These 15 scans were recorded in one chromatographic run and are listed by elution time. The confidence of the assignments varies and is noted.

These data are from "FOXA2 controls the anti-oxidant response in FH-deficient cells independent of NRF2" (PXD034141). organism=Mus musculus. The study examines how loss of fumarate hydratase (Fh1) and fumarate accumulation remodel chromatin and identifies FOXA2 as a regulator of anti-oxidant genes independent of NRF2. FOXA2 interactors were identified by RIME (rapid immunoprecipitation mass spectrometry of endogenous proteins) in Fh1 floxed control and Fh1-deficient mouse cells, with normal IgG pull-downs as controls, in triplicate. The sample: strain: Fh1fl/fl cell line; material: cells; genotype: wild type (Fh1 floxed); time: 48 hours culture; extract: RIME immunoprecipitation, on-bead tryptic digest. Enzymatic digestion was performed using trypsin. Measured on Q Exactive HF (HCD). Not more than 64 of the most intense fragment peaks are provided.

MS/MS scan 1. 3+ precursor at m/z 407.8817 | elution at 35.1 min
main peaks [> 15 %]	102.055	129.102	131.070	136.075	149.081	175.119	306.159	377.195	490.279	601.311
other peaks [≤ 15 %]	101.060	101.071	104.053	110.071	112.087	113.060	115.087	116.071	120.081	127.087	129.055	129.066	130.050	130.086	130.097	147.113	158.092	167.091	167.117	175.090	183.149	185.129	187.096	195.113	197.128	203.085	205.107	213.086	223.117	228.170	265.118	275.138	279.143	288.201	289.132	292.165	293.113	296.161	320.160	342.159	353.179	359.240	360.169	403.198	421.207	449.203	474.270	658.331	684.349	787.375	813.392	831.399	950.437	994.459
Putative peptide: VKYETE[-18.0106]LAMR - medium or VKYET[-18.0106]ELAMR - very low
Positional isomers that this scan does not fully resolve.
Source protein: Keratin, type I cytoskeletal 18 (Krt18, P05784)
Protein's organism: Mus musculus
Observed mass: 1220.623 Da
What each peak is for the first candidate: y1+ = 175.119; y2+ = 306.159; y3+ = 377.195; y4+ = 490.279; y5+ = 601.311; y7+ = 831.399; y8+ = 994.459; b2+ = 228.170; y1-NH3+ = 158.092; y2-NH3+ = 289.132; y3-NH3+ = 360.169; y6-H2O+ = 684.349; y7-H2O+ = 813.392; int. AM-CO = 175.090; int. LA = 185.129; int. AM = 203.085; int. TE[-18.0106] = 213.086; int. YE-CO = 265.118; int. KY = 292.165; int. YE = 293.113; int. E[-18.0106]LA = 296.161; int. KYE-H2O = 403.198; int. KYE = 421.207; imm. E = 102.055; imm. M = 104.053; imm. R-NH3 = 112.087; imm. Y = 136.075

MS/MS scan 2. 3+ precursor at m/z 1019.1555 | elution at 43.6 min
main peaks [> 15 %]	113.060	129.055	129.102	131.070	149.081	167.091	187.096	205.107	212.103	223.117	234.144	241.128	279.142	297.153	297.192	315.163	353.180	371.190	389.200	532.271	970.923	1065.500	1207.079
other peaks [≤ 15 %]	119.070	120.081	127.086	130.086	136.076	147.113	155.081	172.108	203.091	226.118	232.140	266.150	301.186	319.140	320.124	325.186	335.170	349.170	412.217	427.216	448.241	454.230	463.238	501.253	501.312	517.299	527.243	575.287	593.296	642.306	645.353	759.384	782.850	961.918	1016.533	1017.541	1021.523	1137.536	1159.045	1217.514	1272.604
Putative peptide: GPGLSTEPSVPDAQVSTRPSQSAGNADVN[+0.9840]SK selected as M+1 - fairly high
Monoisotopic mass: 3053.4538 Da
Explained intensity: 25%
Bonds covered: 11 of 30
Source protein: 28S rRNA (cytosine-C(5))-methyltransferase (Nop2, Q922K7)
Protein's organism: Mus musculus
Observed mass: 3054.445 Da (M+1 peak)
Residues whose order the peaks leave open: G1-P2, T6-E7, P8-V10, P11-D12, A13-D27
What each peak is: y1+ = 147.113; y2+ = 234.144; y3+ = 349.170; y4+ = 448.241; y21++ = 1065.500; y24++ = 1207.079; b2+ = 155.081; b3+ = 212.103; b4+ = 325.186; b5+ = 412.217; b7+ = 642.306; b12+ = 1137.536; y1-H2O+ = 129.102; y1-NH3+ = 130.086; a2+ = 127.086; a4+ = 297.192

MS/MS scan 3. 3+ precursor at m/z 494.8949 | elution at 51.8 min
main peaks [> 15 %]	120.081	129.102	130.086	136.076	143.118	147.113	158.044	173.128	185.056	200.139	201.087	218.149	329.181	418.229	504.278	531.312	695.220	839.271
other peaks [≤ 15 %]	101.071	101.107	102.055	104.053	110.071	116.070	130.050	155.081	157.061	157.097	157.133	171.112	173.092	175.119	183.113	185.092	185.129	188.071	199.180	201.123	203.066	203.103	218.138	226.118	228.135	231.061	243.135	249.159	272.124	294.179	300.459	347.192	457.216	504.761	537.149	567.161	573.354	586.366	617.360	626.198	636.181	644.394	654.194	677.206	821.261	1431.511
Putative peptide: DDPSQSANLLAEAK with an aluminium ion in place of three protons (+23.958 Da); the site is not settled - fairly high
Source protein: Immunoglobulin G-binding protein A (spa, P38507)
Protein's organism: Staphylococcus aureus
Observed mass: 1481.663 Da
What each peak is: y1+ = 147.113; y2+ = 218.149; y3+ = 347.192; y4+ = 418.229; y5+ = 531.312; y6+ = 644.394; b5+ = 567.161; b6+ = 654.194; b8+ = 839.271; y1-H2O+ = 129.102; y1-NH3+ = 130.086; y2-H2O+ = 200.139; y2-NH3+ = 201.123; y3-H2O+ = 329.181; b6-H2O+ = 636.181; b8-H2O+ = 821.261; a6+ = 626.198; int. AEA = 272.124; imm. Q = 101.071; imm. K = 101.107; imm. E = 102.055

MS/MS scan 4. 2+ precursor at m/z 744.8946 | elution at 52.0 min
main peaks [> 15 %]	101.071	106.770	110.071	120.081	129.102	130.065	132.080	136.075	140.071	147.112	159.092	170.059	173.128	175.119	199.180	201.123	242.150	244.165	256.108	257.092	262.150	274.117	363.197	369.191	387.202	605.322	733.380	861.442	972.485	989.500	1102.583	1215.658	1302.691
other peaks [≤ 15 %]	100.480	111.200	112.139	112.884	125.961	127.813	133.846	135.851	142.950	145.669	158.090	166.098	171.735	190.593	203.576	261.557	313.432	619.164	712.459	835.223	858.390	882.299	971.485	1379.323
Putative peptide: WSLLQQQK[+114.0317]TSR - fairly high
Monoisotopic mass: 1487.7732 Da
Explained intensity: 57%
Bonds covered: 10 of 10
Source protein: Keratin, type II cytoskeletal 8 (Krt8, P11679)
Protein's organism: Mus musculus
Observed mass: 1487.775 Da
Residues whose order the peaks leave open: none
What each peak is: y1+ = 175.119; y2+ = 262.150; y3+ = 363.197; y4+ = 605.322; y5+ = 733.380; y6+ = 861.442; y7+ = 989.500; y8+ = 1102.583; y9+ = 1215.658; y10+ = 1302.691; b2+ = 274.117; b3+ = 387.202; y1-NH3+ = 158.090; y7-H2O+ = 971.485; b2-H2O+ = 256.108; b3-H2O+ = 369.191; int. SL-CO = 173.128; int. SL = 201.123; int. LQ = 242.150; imm. Q = 101.071; imm. W = 159.092

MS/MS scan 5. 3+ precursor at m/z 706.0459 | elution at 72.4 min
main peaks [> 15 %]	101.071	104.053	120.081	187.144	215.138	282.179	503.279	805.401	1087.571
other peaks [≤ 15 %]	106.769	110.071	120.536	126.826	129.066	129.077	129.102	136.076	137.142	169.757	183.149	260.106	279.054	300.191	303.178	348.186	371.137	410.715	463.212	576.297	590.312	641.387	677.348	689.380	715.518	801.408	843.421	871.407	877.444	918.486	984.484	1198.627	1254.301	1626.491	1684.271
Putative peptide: VSLVLEQMQPLGMVSPASTK selected as M+1 - fairly high
Monoisotopic mass: 2114.1115 Da
Explained intensity: 32%
Bonds covered: 8 of 19
Source protein: Cingulin (Cgn, P59242)
Protein's organism: Mus musculus
Observed mass: 2115.116 Da (M+1 peak)
Residues whose order the peaks leave open: V1-L3, V4-E6, Q7-Q9, P10-L11, P16-K20
What each peak is: y5+ = 503.279; y6+ = 590.312; y7+ = 689.380; y8++ = 410.715; y9+ = 877.444; y11+ = 1087.571; b3+ = 300.191; b6+ = 641.387; y1-H2O+ = 129.102; y12-NH3+ = 1198.627; b3-H2O+ = 282.179; imm. Q = 101.071; imm. M = 104.053

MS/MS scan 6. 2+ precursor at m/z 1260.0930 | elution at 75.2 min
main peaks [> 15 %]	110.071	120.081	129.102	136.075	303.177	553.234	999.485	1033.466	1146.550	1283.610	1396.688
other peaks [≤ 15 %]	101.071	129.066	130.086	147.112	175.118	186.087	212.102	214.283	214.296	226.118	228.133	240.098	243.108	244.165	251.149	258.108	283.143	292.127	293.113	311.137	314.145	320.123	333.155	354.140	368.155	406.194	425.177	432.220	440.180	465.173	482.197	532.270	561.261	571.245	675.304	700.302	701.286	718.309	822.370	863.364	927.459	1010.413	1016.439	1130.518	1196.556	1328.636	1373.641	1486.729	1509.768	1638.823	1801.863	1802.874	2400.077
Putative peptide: EQQNAFYEILHLPNFNEEQR - medium
Observed mass: 2518.171 Da
What each peak is: y1+ = 175.118; y2+ = 303.177; y3+ = 432.220; y4+ = 561.261; y5+ = 675.304; y6+ = 822.370; y8+ = 1033.466; y9+ = 1146.550; y10+ = 1283.610; y11+ = 1396.688; y12+ = 1509.768; y13+ = 1638.823; b2+ = 258.108; b5+ = 571.245; b6+ = 718.309; b8+ = 1010.413; b11+ = 1373.641; b12+ = 1486.729; y8-NH3+ = 1016.439; b2-H2O+ = 240.098; b3-H2O+ = 368.155; b4-H2O+ = 482.197; b5-H2O+ = 553.234; b6-H2O+ = 700.302; b6-NH3+ = 701.286; b7-H2O+ = 863.364; int. NA = 186.087; int. PN = 212.102; int. QN = 243.108; int. LH = 251.149; int. FY-CO = 283.143; int. YE = 293.113; int. FY = 311.137; int. QNA = 314.145; int. NAF = 333.155; int. YEI = 406.194; int. FYE = 440.180; imm. Q = 101.071; imm. H = 110.071; imm. F = 120.081; imm. Y = 136.075

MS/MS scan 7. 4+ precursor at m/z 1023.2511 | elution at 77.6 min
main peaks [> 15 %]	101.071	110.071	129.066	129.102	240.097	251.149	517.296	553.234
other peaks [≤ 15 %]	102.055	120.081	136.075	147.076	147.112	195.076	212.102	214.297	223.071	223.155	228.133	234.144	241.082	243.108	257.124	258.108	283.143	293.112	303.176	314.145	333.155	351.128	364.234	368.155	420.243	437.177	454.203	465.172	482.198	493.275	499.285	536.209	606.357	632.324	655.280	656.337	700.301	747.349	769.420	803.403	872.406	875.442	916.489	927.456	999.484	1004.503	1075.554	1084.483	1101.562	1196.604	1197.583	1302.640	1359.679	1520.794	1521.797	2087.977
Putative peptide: EQQNAFYEILHLPN[+0.9840]LTEEQRN[+0.9840]GFIQSLKDDPSVSK - medium
Observed mass: 4088.975 Da
What each peak is: y1+ = 147.112; y2+ = 234.144; y4+ = 420.243; y5+ = 517.296; y6+ = 632.324; y7+ = 747.349; y8+ = 875.442; y10+ = 1075.554; y14+ = 1520.794; y21++ = 1196.604; y23++ = 1302.640; b2+ = 258.108; y1-H2O+ = 129.102; y5-H2O+ = 499.285; b2-H2O+ = 240.097; b2-NH3+ = 241.082; b3-H2O+ = 368.155; b4-H2O+ = 482.198; b5-H2O+ = 553.234; b6-H2O+ = 700.301; a1+ = 102.055; int. LH-CO = 223.155; int. QN = 243.108; int. LH = 251.149; int. QQ = 257.124; int. YE = 293.112; int. QNA = 314.145; int. NAF = 333.155; int. ILH = 364.234; int. EILH = 493.275; imm. Q = 101.071; imm. H = 110.071; imm. F = 120.081; imm. Y = 136.075; y14+ iso1 = 1521.797

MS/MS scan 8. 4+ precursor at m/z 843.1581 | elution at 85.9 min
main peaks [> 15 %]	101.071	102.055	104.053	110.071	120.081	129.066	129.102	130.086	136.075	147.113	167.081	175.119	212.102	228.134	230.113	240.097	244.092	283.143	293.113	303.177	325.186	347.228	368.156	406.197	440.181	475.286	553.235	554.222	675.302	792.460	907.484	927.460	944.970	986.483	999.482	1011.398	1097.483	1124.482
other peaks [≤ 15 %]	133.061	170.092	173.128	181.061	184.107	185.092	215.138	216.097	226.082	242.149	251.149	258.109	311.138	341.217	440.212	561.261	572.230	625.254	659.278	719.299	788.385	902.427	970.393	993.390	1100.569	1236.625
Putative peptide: EQQN[+0.9840]AFYEILNMPNLNEEQRN[+0.9840]GFIQSLK - low or EQQNAFYEILNMPN[+0.9840]LNEEQRN[+0.9840]GFIQSLK - very low or EQQNAFYEILNMPNLN[+0.9840]EEQRN[+0.9840]GFIQSLK - very low
Positional isomers that this scan does not fully resolve.
Observed mass: 3368.603 Da
What each peak is for the first candidate: y1+ = 147.113; y3+ = 347.228; y4+ = 475.286; y7+ = 792.460; y8+ = 907.484; b2+ = 258.109; b5+ = 572.230; b6+ = 719.299; b8+ = 1011.398; b9+ = 1124.482; y1-H2O+ = 129.102; y1-NH3+ = 130.086; b2-H2O+ = 240.097; b3-H2O+ = 368.156; b5-H2O+ = 554.222; b8-H2O+ = 993.390; a1+ = 102.055; a2+ = 230.113; int. PNL = 325.186; int. ILN = 341.217; int. YEI = 406.197; int. FYE = 440.181; imm. Q = 101.071; imm. M = 104.053; imm. F = 120.081; imm. Y = 136.075

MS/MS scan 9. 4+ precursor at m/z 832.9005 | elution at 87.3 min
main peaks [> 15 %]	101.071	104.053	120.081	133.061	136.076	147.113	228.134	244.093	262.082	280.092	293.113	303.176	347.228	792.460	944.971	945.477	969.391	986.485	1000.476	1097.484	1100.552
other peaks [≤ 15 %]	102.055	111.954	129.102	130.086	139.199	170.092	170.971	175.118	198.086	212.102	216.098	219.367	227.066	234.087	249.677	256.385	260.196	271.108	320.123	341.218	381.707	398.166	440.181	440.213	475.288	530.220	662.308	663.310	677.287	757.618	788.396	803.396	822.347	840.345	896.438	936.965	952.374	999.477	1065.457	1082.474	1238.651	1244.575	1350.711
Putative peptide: DQQSAFYEILNMPNLN[+0.9840]EEQRN[+0.9840]GFIQSLK - low or DQQSAFYEILNMPN[+0.9840]LNEEQRN[+0.9840]GFIQSLK - very low or DQQSAFYEILNMPNLNEEQ[+0.9840]RN[+0.9840]GFIQSLK - very low
Positional isomers that this scan does not fully resolve.
Source protein: Immunoglobulin G-binding protein A (spa, P38507)
Protein's organism: Staphylococcus aureus
Observed mass: 3327.573 Da
What each peak is for the first candidate: y1+ = 147.113; y2+ = 260.196; y3+ = 347.228; y4+ = 475.288; y7+ = 792.460; y15++ = 896.438; y16++ = 944.971; y25+++ = 986.485; b2+ = 244.093; b5+ = 530.220; b6+ = 677.287; b7+ = 840.345; b8+ = 969.391; b9+ = 1082.474; y1-H2O+ = 129.102; y1-NH3+ = 130.086; b2-NH3+ = 227.066; b7-H2O+ = 822.347; b8-NH3+ = 952.374; b9-NH3+ = 1065.457; a2+ = 216.098; int. PN = 212.102; int. LN = 228.134; int. YE = 293.113; int. N[+0.9840]GF = 320.123; int. ILN = 341.218; int. FYE = 440.181; int. PNLN[+0.9840] = 440.213; imm. Q = 101.071; imm. E = 102.055; imm. M = 104.053; imm. F = 120.081; imm. Y = 136.076; y16++ iso1 = 945.477

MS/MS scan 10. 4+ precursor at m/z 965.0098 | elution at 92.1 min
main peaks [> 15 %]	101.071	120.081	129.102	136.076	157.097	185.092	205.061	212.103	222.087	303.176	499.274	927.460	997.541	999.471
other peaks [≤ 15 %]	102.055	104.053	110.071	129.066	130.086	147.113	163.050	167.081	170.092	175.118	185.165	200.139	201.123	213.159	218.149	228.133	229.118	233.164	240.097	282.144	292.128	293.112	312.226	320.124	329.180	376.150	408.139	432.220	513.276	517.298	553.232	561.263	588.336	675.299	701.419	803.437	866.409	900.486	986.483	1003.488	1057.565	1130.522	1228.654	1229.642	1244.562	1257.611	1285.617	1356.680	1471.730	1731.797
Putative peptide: IVVEFLQNNPDAVYEDLINKIETTVPPSTINVNR selected as M+2 - medium or IVVEFLQNNPDAVYEDLIN[+0.9840]KIETTVPPSTINVNR selected as M+1 - very low
The extra dalton could be deamidation or an isotope peak.
Source protein: DNA (cytosine-5)-methyltransferase 1 (Dnmt1, P13864)
Protein's organism: Mus musculus
Observed mass: 3856.010 Da (M+2 peak)
What each peak is for the first candidate: y1+ = 175.118; y7+ = 803.437; y8+ = 900.486; y9+ = 997.541; y9++ = 499.274; b2+ = 213.159; b3+ = 312.226; b5+ = 588.336; b6+ = 701.419; b9+ = 1057.565; a2+ = 185.165; int. PPS = 282.144; int. TIN = 329.180; int. YED = 408.139; int. PDAVYE = 675.299; imm. Q = 101.071; imm. E = 102.055; imm. F = 120.081; imm. Y = 136.076

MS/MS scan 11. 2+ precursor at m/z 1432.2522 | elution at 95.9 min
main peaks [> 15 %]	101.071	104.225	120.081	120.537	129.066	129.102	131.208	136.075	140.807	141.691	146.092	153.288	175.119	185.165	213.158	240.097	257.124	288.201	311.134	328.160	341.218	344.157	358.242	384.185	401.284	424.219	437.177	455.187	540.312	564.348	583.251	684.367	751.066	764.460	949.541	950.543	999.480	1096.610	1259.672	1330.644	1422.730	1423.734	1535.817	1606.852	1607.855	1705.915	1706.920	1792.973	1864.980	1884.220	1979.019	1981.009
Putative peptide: LVQQAGSQADASVALYYFNASLYLLR selected as M+2 - fairly high
Monoisotopic mass: 2860.4759 Da
Explained intensity: 72%
Bonds covered: 17 of 25
Source protein: Myb-binding protein 1A (Mybbp1a, Q7TPV4)
Protein's organism: Mus musculus
Observed mass: 2862.490 Da (M+2 peak)
Residues whose order the peaks leave open: L1-V2, Q4-A5, G6-S7, Q8-A9, D10-S12, N19-A20, S21-L22
What each peak is: y1+ = 175.119; y2+ = 288.201; y3+ = 401.284; y4+ = 564.348; y6+ = 764.460; y8+ = 949.541; y9+ = 1096.610; y10+ = 1259.672; y11+ = 1422.730; y12+ = 1535.817; y13+ = 1606.852; y14+ = 1705.915; y17+ = 1979.019; b2+ = 213.158; b3+ = 341.218; b5+ = 540.312; b7+ = 684.367; a2+ = 185.165; int. AG = 129.066; int. QQ = 257.124; int. QQA = 328.160; int. QAGS = 344.157; imm. Q = 101.071; imm. F = 120.081; imm. Y = 136.075; y8+ iso1 = 950.543; y11+ iso1 = 1423.734; y13+ iso1 = 1607.855; y14+ iso1 = 1706.920

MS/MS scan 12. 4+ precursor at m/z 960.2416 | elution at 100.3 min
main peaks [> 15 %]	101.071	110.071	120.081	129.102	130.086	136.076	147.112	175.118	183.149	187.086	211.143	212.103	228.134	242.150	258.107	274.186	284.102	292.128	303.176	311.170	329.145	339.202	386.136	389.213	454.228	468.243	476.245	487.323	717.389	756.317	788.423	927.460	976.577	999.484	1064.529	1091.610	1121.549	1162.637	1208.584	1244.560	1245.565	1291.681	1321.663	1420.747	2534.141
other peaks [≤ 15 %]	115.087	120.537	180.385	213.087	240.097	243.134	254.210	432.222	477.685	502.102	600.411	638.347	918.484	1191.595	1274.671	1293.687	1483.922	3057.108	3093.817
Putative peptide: AALEGTLAETEARYGVQLSQIQSVISGFEAQLSDVR selected as M+1 - low or AALEGTLAETEARYGVQ[+0.9840]LSQIQSVISGFEAQLSDVR - very low or AALEGTLAETEARYGVQLSQ[+0.9840]IQSVISGFEAQLSDVR - very low or AALEGTLAETEARYGVQLSQIQ[+0.9840]SVISGFEAQLSDVR - very low
The extra dalton could be deamidation or an isotope peak.
Source protein: Keratin, type I cytoskeletal 19 (Krt19, P19001)
Protein's organism: Mus musculus
Observed mass: 3836.937 Da (M+1 peak)
What each peak is for the first candidate: y1+ = 175.118; y2+ = 274.186; y3+ = 389.213; y4+ = 476.245; y6+ = 717.389; y7+ = 788.423; y9+ = 1064.529; y10+ = 1121.549; y11+ = 1208.584; y12+ = 1321.663; y13+ = 1420.747; b7-H2O+ = 638.347; a2+ = 115.087; int. SGF = 292.128; int. EAQ = 329.145; imm. Q = 101.071; imm. F = 120.081; imm. Y = 136.076

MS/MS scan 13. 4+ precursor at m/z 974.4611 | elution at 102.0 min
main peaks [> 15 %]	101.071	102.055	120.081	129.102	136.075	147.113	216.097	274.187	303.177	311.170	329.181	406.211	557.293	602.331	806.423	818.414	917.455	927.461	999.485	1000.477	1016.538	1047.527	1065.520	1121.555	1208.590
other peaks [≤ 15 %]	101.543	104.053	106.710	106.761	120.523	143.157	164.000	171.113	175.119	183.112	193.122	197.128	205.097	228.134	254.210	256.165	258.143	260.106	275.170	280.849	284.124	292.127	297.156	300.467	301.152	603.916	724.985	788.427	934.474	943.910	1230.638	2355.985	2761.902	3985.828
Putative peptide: ISQIDLFTEPEGLGLLNSYFDDTEEMQGFPVMQK selected as M+3 - low or ISQIDLFTEPEGLGLLN[+0.9840]SYFDDTEEMQGFPVMQK selected as M+2 - low
The extra dalton could be deamidation or an isotope peak.
Source protein: Crystallin beta-gamma domain containing 1 (Crybg1, A0A0G2JG52)
Protein's organism: Mus musculus
Observed mass: 3893.815 Da (M+3 peak)
What each peak is for the first candidate: y1+ = 147.113; y2+ = 275.170; y3+ = 406.211; y5+ = 602.331; y7+ = 806.423; y8+ = 934.474; y9+ = 1065.520; b3+ = 329.181; b5+ = 557.293; b9+ = 1047.527; y1-H2O+ = 129.102; y2-NH3+ = 258.143; y8-NH3+ = 917.455; b2-H2O+ = 183.112; b3-H2O+ = 311.170; int. GL = 171.113; int. PV = 197.128; int. GF = 205.097; int. SQ = 216.097; int. LN = 228.134; int. MQ = 260.106; int. PEG = 284.124; imm. Q = 101.071; imm. E = 102.055; imm. M = 104.053; imm. F = 120.081; imm. Y = 136.075

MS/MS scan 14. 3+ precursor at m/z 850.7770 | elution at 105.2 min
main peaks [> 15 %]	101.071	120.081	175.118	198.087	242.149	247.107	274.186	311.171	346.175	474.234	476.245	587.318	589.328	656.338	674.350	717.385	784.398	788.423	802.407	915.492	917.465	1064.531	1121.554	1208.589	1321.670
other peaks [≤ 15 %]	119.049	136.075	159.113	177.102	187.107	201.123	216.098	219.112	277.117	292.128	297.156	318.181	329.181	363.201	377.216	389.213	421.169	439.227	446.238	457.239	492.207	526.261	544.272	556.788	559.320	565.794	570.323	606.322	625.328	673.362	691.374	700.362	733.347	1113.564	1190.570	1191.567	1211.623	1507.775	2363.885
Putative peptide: [+26.0157]-YGVQLSQIQSVISGFEAQLSDVR - fairly high
Monoisotopic mass: 2549.3126 Da
Explained intensity: 91%
Bonds covered: 20 of 22
Source protein: Keratin, type I cytoskeletal 19 (Krt19, P19001)
Protein's organism: Mus musculus
Observed mass: 2549.309 Da
Residues whose order the peaks leave open: Y1-G2, S10-V11
What each peak is: y1+ = 175.118; y2+ = 274.186; y3+ = 389.213; y4+ = 476.245; y5+ = 589.328; y6+ = 717.385; y7+ = 788.423; y8+ = 917.465; y9+ = 1064.531; y10+ = 1121.554; y11+ = 1208.589; y12+ = 1321.670; y14+ = 1507.775; b2+ = 247.107; b3+ = 346.175; b4+ = 474.234; b5+ = 587.318; b6+ = 674.350; b7+ = 802.407; b8+ = 915.492; y6-NH3+ = 700.362; y11-H2O+ = 1190.570; y11-NH3+ = 1191.567; b6-H2O+ = 656.338; b7-H2O+ = 784.398; b10-NH3+ = 1113.564; a2+ = 219.112; a3+ = 318.181; a4+ = 446.238; a5+ = 559.320; int. SV-CO = 159.113; int. SV = 187.107; int. SQ-H2O = 198.087; int. LS = 201.123; int. SQ = 216.098; int. QL = 242.149; int. FE = 277.117; int. SGF = 292.128; int. QLS-H2O = 311.171; int. QLS = 329.181; int. SGFE = 421.169; int. QLSQ = 457.239; imm. Q = 101.071; imm. F = 120.081; imm. Y = 136.075

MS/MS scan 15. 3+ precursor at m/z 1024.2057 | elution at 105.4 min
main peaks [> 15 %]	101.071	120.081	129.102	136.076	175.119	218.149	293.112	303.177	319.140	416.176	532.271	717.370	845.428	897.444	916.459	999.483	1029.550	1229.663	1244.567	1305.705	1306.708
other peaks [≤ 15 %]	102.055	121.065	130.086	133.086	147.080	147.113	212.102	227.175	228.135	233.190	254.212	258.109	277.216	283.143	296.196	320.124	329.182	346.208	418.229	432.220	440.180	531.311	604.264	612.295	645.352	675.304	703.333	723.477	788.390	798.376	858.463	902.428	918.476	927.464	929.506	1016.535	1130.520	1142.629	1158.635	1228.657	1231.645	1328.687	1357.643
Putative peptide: ASQEPVWVEVM[+15.9949]VEILLSLLAQPSNLMR selected as M+2 - fairly high
Monoisotopic mass: 3067.6086 Da
Explained intensity: 27%
Bonds covered: 11 of 26
Source protein: Myb-binding protein 1A (Mybbp1a, Q7TPV4)
Protein's organism: Mus musculus
Observed mass: 3069.595 Da (M+2 peak)
Residues whose order the peaks leave open: A1-E4, P5-V6, E9-L16, P22-M26
What each peak is: y1+ = 175.119; y6+ = 717.370; y7+ = 845.428; y8+ = 916.459; y9+ = 1029.550; y10+ = 1142.629; y11+ = 1229.663; b4+ = 416.176; b6+ = 612.295; b7+ = 798.376; b8+ = 897.444; imm. Q = 101.071; imm. E = 102.055